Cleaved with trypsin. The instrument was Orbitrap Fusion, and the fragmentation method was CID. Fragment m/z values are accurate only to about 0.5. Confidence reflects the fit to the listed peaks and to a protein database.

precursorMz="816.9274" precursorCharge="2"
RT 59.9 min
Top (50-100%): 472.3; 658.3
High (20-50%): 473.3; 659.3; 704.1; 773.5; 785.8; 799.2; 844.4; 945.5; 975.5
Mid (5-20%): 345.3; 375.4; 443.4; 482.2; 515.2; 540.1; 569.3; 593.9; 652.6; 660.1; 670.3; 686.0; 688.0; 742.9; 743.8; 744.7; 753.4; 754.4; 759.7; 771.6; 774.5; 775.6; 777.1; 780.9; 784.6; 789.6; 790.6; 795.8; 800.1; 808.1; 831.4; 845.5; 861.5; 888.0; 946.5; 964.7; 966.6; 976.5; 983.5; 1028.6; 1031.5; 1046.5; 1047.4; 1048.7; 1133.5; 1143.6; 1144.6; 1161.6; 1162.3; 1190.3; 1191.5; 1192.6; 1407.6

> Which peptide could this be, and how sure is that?
ILSEGSTTADWPLSR [99%]

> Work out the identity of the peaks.
y3 +LSR (375.4); y4 +P (472.3); y5 +W (658.3); y6 +D (773.5); y7 +A (844.4); y8 +T (945.5); y9 +T (1046.5); y10 +S (1133.5); y13^2 +SEG (704.1); b4 (443.4); b8 (789.6); b10 +AD (975.5); b11 +W (1161.6); y9-18 (1028.6); b5-18 (482.2); b6-18 (569.3); b7-18 (670.3); b8-18 (771.6); b11-18 (1143.6); parent-18^2 (808.1); y4+i (473.3); y5+i (659.3); y6+i (774.5); y7+i (845.5); y8+i (946.5); b10+i (976.5)

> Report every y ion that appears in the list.
y3, y4, y5, y6, y7, y8, y9, y10 and y13.